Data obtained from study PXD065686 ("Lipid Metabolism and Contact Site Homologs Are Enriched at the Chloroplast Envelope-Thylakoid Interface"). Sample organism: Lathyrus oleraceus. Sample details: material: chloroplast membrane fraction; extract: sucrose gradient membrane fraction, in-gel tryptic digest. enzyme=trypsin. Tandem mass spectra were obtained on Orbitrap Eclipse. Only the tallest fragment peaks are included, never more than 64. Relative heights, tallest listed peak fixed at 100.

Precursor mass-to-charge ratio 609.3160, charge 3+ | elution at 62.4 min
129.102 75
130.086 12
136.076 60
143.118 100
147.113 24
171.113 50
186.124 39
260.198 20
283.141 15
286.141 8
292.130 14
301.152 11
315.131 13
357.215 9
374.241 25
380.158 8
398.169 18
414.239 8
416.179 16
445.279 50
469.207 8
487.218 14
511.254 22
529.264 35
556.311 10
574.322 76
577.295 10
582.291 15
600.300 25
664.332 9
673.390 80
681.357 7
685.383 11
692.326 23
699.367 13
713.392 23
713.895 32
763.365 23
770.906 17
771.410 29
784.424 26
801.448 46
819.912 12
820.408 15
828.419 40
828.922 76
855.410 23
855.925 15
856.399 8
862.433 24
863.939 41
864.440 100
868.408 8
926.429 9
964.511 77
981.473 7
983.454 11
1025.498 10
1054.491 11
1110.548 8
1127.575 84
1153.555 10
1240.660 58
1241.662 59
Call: VADDGKLYYQVEANIK
Confidence in the match: confident, 99%
Mods: none | Formula: C82H128N20O27 | Theoretical neutral mass: 1824.9258 Da | Error: +0.2 ppm | Source protein: PsbP domain-containing protein 1 (KIW84_030677, A0A9D5AUA0) | Position in protein: 166-181 | Species: Pisum sativum | Residues whose order the peaks leave open: G5-K6
Identified fragments:
129.102 75 y1-H2O+
130.086 12 y1-NH3+
136.076 60 immonium Y
143.118 100 a2+
147.113 24 y1+
171.113 50 b2+
186.124 39 int. GK
260.198 20 y2+
283.141 15 ?
286.141 8 b3+
292.130 14 int. YQ
301.152 11 int. DGK
315.131 13 int. EAN
357.215 9 y3-NH3+
374.241 25 y3+
380.158 8 ?
398.169 18 ?
414.239 8 ?
416.179 16 int. DDGK
445.279 50 y4+
469.207 8 ?
487.218 14 ?
511.254 22 ?
529.264 35 ?
556.311 10 y5-H2O+
574.322 76 y5+
577.295 10 ?
582.291 15 ?
600.300 25 ?
664.332 9 ?
673.390 80 y6+
681.357 7 b7-H2O+
685.383 11 ?
692.326 23 ?
699.367 13 b7+
713.392 23 y12++
713.895 32 y12++ isotope
763.365 23 ?
770.906 17 y13++
771.410 29 y13++ isotope
784.424 26 y7-NH3+
801.448 46 y7+
819.912 12 y14-NH3++
820.408 15 y14-NH3++ isotope
828.419 40 y14++
828.922 76 y14++ isotope
855.410 23 ?
855.925 15 ?
856.399 8 ?
862.433 24 b8+
863.939 41 y15++
864.440 100 ?
868.408 8 ?
926.429 9 ?
964.511 77 y8+
981.473 7 ?
983.454 11 ?
1025.498 10 b9+
1054.491 11 ?
1110.548 8 y9-NH3+
1127.575 84 y9+
1153.555 10 b10+
1240.660 58 y10+
1241.662 59 y10+ isotope